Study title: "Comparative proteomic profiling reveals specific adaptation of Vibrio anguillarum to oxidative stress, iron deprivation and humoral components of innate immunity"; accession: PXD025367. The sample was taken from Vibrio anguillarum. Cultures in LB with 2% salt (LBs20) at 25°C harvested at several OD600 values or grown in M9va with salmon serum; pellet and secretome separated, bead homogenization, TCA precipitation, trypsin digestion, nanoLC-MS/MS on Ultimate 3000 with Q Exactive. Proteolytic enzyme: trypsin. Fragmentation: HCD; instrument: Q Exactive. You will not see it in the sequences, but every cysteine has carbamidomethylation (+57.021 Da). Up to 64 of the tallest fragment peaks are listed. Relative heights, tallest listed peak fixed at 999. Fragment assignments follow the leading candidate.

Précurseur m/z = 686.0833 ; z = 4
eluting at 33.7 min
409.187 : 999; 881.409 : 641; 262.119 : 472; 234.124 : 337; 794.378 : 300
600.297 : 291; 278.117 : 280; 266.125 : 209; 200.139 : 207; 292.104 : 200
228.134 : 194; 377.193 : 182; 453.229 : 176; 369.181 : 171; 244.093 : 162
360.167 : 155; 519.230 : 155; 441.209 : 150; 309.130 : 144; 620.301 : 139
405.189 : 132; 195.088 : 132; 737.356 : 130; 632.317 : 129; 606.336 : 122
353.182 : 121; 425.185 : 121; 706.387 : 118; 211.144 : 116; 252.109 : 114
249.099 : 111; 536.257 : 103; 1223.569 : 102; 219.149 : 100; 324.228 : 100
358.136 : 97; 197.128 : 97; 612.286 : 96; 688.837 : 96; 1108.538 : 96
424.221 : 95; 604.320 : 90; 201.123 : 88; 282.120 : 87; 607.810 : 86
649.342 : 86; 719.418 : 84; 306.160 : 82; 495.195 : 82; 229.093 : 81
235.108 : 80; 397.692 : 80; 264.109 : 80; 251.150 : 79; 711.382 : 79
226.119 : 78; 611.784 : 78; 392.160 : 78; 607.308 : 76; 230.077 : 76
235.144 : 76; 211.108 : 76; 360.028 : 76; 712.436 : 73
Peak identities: -
Best candidate: unassigned
Neutral mass: 2740.304 Da